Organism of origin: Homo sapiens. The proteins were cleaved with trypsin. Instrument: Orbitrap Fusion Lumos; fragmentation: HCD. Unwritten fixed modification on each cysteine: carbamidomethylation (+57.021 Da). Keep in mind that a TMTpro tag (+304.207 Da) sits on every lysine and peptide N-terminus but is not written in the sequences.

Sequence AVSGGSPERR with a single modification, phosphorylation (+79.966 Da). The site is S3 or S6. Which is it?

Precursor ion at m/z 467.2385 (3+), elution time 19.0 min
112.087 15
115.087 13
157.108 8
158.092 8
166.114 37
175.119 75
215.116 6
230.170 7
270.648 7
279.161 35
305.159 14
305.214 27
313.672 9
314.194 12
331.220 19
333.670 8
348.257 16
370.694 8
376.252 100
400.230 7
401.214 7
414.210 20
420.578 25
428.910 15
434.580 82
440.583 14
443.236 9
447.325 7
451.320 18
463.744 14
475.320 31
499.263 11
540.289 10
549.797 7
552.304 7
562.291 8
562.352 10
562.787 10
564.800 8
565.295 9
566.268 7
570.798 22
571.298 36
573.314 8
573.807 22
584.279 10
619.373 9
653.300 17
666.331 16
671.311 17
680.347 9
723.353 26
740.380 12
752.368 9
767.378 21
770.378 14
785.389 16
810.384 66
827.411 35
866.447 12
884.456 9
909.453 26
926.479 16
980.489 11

The evidence from b3 at 562.352 and b4 at 619.373 fits S6 and not S3. The position is S6, as in AVSGGS[Phospho]PERR.

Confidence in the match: 99%
Annotation:
175.119: y1
331.220: y2
166.114: y2^2
279.161: y4^2
376.252: b1
475.320: b2
562.352: b3
619.373: b4
157.108: y1-18
158.092: y1-17
314.194: y2-17
443.236: y3-17
540.289: y4-17
270.648: y4-17^2
313.672: y5-98^2
740.380: y7-98
370.694: y7-98^2
827.411: y8-98
414.210: y8-98^2
926.479: y9-98
463.744: y9-98^2
348.257: a1
447.325: a2
434.580: prec-98^3
112.087: imm R-17
305.214: tag ion